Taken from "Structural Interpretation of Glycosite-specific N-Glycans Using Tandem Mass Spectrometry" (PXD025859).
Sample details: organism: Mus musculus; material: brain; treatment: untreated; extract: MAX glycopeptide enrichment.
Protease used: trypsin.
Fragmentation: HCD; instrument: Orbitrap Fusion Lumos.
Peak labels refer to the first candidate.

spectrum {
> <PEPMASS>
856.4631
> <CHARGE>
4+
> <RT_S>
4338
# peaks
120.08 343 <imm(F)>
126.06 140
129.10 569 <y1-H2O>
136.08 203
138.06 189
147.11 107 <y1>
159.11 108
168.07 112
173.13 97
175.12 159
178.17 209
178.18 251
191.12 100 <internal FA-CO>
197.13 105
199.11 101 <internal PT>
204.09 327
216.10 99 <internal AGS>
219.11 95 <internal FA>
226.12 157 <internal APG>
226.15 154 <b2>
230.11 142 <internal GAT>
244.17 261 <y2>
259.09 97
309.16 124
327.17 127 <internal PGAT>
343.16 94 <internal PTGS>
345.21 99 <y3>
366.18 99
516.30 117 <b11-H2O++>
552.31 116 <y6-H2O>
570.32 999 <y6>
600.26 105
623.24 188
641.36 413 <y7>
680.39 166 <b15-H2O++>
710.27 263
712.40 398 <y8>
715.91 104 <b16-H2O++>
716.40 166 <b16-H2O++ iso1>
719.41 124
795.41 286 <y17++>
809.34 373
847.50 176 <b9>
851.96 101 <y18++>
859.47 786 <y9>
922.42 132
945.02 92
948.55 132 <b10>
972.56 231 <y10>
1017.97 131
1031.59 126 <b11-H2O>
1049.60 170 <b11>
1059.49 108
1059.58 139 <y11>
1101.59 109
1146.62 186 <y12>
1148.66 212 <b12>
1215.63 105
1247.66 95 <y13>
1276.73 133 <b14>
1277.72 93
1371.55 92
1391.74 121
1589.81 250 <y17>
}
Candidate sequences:
* KPPPGSLAVTTVGATAAGSGLPTGSTSSIFAAPGATPK, 99%
PTMs: none
Bonds covered: 19 of 37
Protein match: Neurobeachin (Nbea, Q9EPN1)
Location: 1787-1824
Taxon: Mus musculus
Residues the ladder does not order: K1-P2, P3-V9, G13-A14, T15-G20, P22-S25, P33-A35